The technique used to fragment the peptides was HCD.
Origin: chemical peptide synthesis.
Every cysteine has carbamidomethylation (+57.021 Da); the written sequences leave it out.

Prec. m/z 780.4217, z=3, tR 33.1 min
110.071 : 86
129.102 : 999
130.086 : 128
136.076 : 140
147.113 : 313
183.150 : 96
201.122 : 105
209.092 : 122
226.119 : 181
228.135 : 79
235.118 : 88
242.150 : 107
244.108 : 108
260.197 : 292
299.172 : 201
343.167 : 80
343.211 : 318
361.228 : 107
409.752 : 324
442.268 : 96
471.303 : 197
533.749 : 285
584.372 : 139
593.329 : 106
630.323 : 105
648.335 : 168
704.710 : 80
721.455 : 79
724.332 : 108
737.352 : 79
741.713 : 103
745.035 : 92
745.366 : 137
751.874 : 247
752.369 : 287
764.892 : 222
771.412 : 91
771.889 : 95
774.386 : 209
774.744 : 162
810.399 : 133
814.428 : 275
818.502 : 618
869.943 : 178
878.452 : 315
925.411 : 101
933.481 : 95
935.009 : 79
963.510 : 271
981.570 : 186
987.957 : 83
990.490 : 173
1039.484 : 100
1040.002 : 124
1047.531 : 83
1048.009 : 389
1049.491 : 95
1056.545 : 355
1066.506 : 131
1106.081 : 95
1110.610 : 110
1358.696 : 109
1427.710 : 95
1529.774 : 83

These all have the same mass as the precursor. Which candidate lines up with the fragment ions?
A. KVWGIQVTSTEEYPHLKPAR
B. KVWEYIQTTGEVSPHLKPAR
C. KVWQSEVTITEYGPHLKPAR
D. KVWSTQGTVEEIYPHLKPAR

A, that is, KVWGIQVTSTEEYPHLKPAR. Totals of matched b and y ions: 17 for A, 10 for B, 10 for C and 12 for D.

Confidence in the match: very high
Matched peaks: 110.071 is imm. H; 136.076 is imm. Y; 201.122 is int(VT); 228.135 is int(QV); 235.118 is int(PH); 242.150 is int(IQ); 244.108 is int(WG); 299.172 is int(GIQ); 343.211 is y3; 361.228 is y6²⁺; 409.752 is y7²⁺; 442.268 is int(IQVT); 471.303 is y4; 721.455 is y6; 752.369 is b13-H2O²⁺; 764.892 is y13²⁺; 774.744 is parent-NH3³⁺; 814.428 is y14²⁺; 818.502 is y7; 869.943 is y15-NH3²⁺; 878.452 is b15²⁺; 935.009 is y16²⁺; 963.510 is y17²⁺; 981.570 is y8; 1047.531 is y18-H2O²⁺; 1056.545 is y18²⁺; 1106.081 is y19²⁺; 1110.610 is y9; 1358.696 is b12; 1427.710 is y12